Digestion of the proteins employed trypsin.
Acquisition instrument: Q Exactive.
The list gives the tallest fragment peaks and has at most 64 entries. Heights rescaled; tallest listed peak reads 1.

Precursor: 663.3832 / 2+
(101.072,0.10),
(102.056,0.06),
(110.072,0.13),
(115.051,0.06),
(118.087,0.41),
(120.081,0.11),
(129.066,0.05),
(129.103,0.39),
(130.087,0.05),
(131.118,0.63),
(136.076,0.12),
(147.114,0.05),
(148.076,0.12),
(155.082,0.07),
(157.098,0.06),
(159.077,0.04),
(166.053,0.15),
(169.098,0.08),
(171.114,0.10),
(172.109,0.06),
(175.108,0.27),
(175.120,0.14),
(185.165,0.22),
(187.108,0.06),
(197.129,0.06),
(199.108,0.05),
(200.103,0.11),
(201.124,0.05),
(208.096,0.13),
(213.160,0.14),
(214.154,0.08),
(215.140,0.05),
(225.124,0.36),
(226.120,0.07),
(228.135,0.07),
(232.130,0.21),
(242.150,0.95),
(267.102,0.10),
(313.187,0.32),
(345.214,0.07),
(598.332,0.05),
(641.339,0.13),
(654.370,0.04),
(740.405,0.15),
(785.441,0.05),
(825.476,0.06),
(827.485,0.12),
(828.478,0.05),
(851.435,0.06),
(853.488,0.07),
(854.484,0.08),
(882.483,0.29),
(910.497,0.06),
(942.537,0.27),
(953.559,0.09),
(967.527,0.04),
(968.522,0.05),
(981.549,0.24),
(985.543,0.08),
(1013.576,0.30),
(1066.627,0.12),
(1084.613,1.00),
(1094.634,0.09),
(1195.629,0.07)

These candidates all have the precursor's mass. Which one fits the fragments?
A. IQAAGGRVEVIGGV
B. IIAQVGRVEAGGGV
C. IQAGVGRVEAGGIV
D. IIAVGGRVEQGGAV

The answer is IQAAGGRVEVIGGV, option A.

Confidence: near certain
Identified fragments: 101.072 is imm(Q) | 102.056 is imm(E) | 115.051 is int(GG) | 118.087 is y1 | 129.066 is int(AG) | 157.098 is y2-H2O | 171.114 is int(IG) | 172.109 is int(QA-CO) | 175.108 is y2 | 185.165 is int(VI-CO) | 200.103 is int(QA) | 213.160 is int(VI) | 214.154 is a2 | 225.124 is b2-NH3 | 228.135 is int(IGG) | 232.130 is y3 | 242.150 is b2 | 313.187 is b3 | 345.214 is y4 | 598.332 is y13-NH3++ | 654.370 is b7 | 854.484 is a9 | 882.483 is b9 | 942.537 is y10 | 953.559 is a10 | 981.549 is b10 | 1013.576 is y11 | 1084.613 is y12 | 1094.634 is b11